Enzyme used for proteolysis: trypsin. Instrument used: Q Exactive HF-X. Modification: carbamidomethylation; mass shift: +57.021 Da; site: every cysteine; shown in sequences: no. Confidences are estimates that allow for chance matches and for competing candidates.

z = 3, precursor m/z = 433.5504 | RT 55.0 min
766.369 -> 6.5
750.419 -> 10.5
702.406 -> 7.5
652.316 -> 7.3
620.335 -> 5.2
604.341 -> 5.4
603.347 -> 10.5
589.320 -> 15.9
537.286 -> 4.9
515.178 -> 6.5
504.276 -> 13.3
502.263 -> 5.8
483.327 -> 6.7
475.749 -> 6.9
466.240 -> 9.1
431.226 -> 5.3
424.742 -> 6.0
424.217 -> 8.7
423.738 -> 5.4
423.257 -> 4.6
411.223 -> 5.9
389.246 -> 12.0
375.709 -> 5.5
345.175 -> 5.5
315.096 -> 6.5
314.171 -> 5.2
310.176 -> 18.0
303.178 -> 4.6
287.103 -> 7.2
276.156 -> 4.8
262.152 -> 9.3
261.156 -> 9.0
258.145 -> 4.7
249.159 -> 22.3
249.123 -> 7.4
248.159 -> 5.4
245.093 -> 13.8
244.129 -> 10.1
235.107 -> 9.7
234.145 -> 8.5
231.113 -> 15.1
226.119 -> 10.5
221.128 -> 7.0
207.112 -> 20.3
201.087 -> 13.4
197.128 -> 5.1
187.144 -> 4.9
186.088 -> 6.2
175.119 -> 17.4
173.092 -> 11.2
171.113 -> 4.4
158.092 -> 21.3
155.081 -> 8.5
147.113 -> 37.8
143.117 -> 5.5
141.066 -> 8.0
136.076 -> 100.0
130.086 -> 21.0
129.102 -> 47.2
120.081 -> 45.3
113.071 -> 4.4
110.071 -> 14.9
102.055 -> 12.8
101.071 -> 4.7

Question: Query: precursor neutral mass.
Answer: Take the m/z, subtract 1.00728, multiply what remains by 3, and you get 1297.629 Da.

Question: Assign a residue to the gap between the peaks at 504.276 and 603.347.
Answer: Measured gap 99.071 versus residue mass 99.068: a match to valine (V).

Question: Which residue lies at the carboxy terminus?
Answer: Lysine (K).

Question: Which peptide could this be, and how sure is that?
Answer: NAYAEFVDKNK
Confidence: 99%
Close rivals: n/a

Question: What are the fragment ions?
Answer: imm. E (102.06) | imm. F (120.08) | y1-H2O (129.10) | y1-NH3 (130.09) | imm. Y (136.08) | y1 (147.11) | a2 (158.09) | internal-AE-CO (173.09) | b2 (186.09) | internal-AE (201.09) | internal-AY-CO (207.11) | internal-AY (235.11) | y2-NH3 (244.13) | y2 (261.16) | y6²⁺ (375.71) | y3 (389.25) | y7-H2O²⁺ (431.23) | y8²⁺ (475.75) | y4 (504.28) | y5 (603.35) | y6 (750.42)